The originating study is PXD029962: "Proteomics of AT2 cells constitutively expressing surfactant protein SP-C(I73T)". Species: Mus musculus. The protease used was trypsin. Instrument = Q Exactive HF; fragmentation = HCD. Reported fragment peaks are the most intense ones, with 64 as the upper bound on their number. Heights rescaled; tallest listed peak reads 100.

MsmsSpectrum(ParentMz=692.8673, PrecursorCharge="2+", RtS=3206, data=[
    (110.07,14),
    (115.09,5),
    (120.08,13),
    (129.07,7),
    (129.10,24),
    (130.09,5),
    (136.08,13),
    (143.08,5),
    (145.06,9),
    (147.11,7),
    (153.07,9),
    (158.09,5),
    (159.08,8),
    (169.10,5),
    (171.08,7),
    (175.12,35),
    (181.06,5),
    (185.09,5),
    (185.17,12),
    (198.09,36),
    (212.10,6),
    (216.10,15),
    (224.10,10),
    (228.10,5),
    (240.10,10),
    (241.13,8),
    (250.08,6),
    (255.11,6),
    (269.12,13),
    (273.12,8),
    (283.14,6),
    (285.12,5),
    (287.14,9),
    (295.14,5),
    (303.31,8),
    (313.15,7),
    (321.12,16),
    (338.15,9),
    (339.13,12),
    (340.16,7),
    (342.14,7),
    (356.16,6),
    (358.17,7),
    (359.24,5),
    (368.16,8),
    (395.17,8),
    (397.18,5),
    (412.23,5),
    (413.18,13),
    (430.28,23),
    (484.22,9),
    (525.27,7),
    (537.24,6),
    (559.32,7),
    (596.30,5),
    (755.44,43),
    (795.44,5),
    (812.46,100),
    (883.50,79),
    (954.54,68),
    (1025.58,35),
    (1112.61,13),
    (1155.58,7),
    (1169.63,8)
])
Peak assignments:
175.12 y1 +R
359.24 y3 +AI
430.28 y4 +A
559.32 y5 +E
755.44 y7 +PV
812.46 y8 +G
883.50 y9 +A
954.54 y10 +A
1025.58 y11 +A
1112.61 y12 +S
1169.63 y13 +G
145.06 b2 +GS
216.10 b3 +A
273.12 b4 +G
158.09 y1-17
795.44 y8-17
198.09 b3-18
255.11 b4-18
342.14 b5-18
413.18 b6-18
484.22 b7-18
115.09 internal-AA-28
129.07 internal-AG
143.08 internal-AA
159.08 internal-SA
287.14 internal-AGSA
Interpretation: GSAGSAAAGPVEAAIR
Confidence: firm
Formula: C57H97N19O21
Monoisotopic mass: 1383.7106 Da
Matched intensity: 64%
Cleavages seen: 12 of 15
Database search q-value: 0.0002
Protein: BolA-like protein 1 (Bola1, Q9D8S9)
Neutral mass: 1383.720 Da
Order not fixed by the main ion series: G1-S2, P10-V11, A14-I15